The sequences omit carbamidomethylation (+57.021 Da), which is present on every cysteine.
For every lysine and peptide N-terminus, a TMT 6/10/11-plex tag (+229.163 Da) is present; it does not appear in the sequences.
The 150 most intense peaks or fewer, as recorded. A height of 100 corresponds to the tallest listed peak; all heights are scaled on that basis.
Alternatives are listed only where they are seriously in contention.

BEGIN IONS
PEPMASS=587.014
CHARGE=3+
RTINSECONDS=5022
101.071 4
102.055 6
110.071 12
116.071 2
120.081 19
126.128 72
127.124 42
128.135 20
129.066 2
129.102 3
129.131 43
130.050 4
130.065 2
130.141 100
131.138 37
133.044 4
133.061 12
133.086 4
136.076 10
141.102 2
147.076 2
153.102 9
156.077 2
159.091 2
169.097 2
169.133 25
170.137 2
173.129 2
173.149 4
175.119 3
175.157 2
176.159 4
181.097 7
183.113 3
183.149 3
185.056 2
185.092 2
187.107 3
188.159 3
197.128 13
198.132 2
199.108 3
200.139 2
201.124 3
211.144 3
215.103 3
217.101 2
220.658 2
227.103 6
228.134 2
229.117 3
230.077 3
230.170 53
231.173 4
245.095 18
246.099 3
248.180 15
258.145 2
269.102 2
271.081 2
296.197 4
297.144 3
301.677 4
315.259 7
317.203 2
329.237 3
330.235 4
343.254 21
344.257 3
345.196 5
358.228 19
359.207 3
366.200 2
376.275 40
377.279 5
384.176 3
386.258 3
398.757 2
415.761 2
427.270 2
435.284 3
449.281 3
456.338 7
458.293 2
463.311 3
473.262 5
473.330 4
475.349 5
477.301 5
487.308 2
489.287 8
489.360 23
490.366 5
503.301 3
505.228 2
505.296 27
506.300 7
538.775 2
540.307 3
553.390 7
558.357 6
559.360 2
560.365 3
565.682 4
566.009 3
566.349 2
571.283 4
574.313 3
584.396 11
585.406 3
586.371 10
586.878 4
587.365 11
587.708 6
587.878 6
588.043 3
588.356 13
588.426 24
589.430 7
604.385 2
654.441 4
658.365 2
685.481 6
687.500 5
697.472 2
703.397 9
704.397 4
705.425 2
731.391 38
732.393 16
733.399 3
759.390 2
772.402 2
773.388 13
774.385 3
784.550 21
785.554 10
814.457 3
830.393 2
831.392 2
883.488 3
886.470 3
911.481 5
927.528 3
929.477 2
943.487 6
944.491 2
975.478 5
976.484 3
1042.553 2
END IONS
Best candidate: QFPEPM[+15.9949]PVVLK
Match confidence: 0.95
Not ruled out: n/a
Modifications: oxidation on M6; Chemical formula: C77[13C]8H137N15[15N]2O20S; Explained intensity: 55%; Bonds covered: 7 of 10; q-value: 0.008; Protein match: BPI fold containing family B member 2 (BPIFB2, F6UW76); Protein positions: 307-317; Species: Equus caballus; Order not shown by the fragments: P3-E4, P5-M6
Matched peaks: 376.275 [y1]; 489.360 [y2]; 687.500 [y4]; 784.550 [y5]; 358.228 [b1]; 505.296 [b2]; 731.391 [b4]; 975.478 [b6]; 911.481 [b6-CH4SO]; 330.235 [a1]; 477.301 [a2]; 703.397 [a4]; 565.682 [precursor-CH4SO+++]; 296.197 [PVV internal]; 101.071 [immonium Q]; 102.055 [immonium E]; 120.081 [immonium F]; 230.170 [tag ion]; 126.128 [tag reporter]; 127.124 [tag reporter]; 128.135 [tag reporter]; 129.131 [tag reporter]; 130.141 [tag reporter]; 131.138 [tag reporter]; 231.173 [tag ion isotope]; 377.279 [y1 isotope]; 490.366 [y2 isotope]; 506.300 [b2 isotope]; 704.397 [a4 isotope]; 732.393 [b4 isotope]; 733.399 [b4 2nd isotope]; 785.554 [y5 isotope]; 976.484 [b6 isotope]

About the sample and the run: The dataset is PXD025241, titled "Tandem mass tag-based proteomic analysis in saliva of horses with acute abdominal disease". The sample under study is from Equus caballus. Experimental condition: material: saliva; mixed conditions: acute abdominal disease and healthy horses with pooled internal standard. Proteolysis: trypsin. The instrument was Q Exactive Plus.